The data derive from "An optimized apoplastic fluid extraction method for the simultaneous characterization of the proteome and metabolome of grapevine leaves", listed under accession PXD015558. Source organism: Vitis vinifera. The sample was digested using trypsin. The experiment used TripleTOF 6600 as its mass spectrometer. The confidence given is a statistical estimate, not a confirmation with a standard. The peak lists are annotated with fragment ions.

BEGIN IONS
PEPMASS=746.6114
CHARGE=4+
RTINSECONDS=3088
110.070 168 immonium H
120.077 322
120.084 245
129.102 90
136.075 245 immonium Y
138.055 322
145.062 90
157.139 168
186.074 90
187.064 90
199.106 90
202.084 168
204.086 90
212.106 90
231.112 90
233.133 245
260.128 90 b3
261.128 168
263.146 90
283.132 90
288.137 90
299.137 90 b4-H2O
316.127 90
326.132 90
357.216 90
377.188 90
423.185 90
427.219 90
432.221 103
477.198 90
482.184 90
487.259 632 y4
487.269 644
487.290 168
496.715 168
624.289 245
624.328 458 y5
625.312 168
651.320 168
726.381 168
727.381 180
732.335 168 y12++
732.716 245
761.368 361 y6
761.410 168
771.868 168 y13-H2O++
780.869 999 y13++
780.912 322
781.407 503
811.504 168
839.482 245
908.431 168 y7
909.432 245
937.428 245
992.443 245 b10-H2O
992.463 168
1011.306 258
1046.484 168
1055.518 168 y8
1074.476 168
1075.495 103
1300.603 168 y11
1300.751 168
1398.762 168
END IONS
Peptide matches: {"SATGPNAFTYVSNLPYGSTFFHHPTNR": "90%"}
Elemental formula: C136H191N37O40
Monoisotopic mass: 2982.4049 Da
Matched intensity: 32%
Bond coverage: 9 of 26
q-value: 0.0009
Residues the ladder does not order: S1-T3, G4-L14, G17-T19, P24-R27